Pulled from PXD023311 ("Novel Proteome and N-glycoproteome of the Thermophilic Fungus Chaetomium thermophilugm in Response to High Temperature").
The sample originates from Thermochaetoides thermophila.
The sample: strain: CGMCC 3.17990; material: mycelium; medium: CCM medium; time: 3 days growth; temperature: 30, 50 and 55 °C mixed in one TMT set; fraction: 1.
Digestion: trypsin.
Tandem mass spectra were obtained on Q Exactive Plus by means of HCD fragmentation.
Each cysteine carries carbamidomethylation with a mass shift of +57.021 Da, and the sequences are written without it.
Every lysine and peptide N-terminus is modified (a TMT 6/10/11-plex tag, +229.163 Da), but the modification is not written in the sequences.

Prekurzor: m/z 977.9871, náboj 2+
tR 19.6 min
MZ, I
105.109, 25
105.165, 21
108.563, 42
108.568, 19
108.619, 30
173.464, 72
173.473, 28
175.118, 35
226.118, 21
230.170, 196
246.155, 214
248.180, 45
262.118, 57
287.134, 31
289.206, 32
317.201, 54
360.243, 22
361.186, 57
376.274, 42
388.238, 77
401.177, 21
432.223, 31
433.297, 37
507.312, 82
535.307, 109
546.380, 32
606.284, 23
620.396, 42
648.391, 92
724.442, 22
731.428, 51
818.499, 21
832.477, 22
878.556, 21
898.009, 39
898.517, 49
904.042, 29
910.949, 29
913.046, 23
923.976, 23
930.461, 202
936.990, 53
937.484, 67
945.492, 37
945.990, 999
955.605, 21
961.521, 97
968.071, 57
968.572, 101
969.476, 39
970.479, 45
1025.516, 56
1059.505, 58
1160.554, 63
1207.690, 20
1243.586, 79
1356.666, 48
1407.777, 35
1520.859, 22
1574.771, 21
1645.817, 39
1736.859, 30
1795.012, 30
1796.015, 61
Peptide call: SAFLM[+15.9949]TEPQVASSDAR
Certainty: very strong, 99%
Modified residues: oxidation on M5
Matched intensity: 67%
Backbone bonds with an ion: 11 of 15
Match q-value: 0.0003
Organism: Chaetomium thermophilum
Measured neutral mass: 1953.960 Da
Assigned peaks: 945.990 = precursor-CH4SO^2, 246.155 = y2, 930.461 = y9, 230.170 = whole tag, 535.307 = b3, 961.521 = b7-CH4SO, 648.391 = b4, 507.312 = a3, 1243.586 = y12-CH4SO, 388.238 = b2, 1160.554 = y11, 1059.505 = y10, 361.186 = y3, 1025.516 = b7, 317.201 = b1, 731.428 = b5-CH4SO, 1356.666 = y13-CH4SO, 620.396 = a4, 969.476 = precursor-NH3^2, 1645.817 = b14-CH4SO, 175.118 = y1, 289.206 = a1, 606.284 = y6, 832.477 = b6-CH4SO, 360.243 = a2, 1574.771 = y15-CH4SO